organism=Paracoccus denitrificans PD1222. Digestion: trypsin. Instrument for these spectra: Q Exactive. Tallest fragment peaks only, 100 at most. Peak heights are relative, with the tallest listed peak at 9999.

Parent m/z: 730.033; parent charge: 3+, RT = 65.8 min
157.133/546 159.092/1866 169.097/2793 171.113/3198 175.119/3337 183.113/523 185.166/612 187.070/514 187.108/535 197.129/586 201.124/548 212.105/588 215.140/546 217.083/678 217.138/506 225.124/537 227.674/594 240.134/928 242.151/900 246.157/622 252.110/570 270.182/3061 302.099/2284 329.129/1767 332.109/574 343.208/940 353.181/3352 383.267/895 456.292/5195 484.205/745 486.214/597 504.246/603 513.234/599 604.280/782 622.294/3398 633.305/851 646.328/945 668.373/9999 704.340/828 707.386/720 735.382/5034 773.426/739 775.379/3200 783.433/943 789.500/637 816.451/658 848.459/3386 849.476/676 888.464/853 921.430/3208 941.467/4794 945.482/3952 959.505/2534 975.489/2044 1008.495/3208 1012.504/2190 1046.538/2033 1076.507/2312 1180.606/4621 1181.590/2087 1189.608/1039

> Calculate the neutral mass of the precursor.
2187.077 Da, which is the difference m/z − 1.00728 multiplied by 3.

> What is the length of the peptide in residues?
It contains 22 residues.

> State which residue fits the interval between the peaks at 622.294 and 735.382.
Delta = 113.088; match: leucine or isoleucine (L/I) (residue mass 113.084).

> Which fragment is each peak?
- y(1), 175.119
- y(2), 246.157
- y(3), 343.208
- y(4), 456.292
- y(6), 668.373
- y(9), 941.467
- y(10), 1012.504
- y(12), 1180.606
- y(19)^3, 646.328
- b(3), 252.110
- b(7), 622.294
- b(8), 735.382
- b(9), 848.459
- b(10), 1008.495
- y(15)-NH3^2, 775.379
- b(7)-H2O, 604.280
- a(8), 707.386
- int PA, 169.097
- int TD, 217.083
- int PAA, 240.134
- int GVI, 270.182
- int C(cam)PA, 329.129
- int GVIL, 383.267
- int PAAGTD, 513.234

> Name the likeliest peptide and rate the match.
GHGVDGVILC(cam)PAAGTDPDLPAR (99%)